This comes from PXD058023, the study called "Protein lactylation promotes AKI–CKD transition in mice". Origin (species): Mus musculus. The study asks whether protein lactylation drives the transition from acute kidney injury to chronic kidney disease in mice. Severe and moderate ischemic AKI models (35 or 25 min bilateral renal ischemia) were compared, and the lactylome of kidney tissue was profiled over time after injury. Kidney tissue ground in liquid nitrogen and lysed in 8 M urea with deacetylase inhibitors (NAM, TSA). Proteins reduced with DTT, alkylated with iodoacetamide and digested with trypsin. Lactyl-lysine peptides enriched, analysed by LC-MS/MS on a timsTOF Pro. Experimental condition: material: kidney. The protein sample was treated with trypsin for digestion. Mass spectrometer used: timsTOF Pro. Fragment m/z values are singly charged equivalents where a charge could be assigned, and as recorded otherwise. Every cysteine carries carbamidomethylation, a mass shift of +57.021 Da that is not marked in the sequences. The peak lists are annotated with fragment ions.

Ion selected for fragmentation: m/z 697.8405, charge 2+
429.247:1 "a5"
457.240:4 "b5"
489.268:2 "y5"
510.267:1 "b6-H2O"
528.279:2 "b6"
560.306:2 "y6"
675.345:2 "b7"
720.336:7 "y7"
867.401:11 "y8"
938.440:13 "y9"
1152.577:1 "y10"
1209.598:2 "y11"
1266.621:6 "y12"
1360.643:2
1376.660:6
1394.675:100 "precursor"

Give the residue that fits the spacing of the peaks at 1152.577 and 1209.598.
Here the gap is 57.021, a match for glycine (G) with its residue mass of 57.021.

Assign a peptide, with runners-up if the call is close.
GAGGK(hib)AFCAGGDIK
Confidence: 0.90

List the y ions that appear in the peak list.
y5, y6, y7, y8, y9, y10, y11 and y12.

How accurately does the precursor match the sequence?
The computed m/z is 697.8403; the error is therefore +0.3 ppm.

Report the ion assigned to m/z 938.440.
At m/z 938.440: y9, corresponding to the last 9 residues (AFCAGGDIK), charge 1+.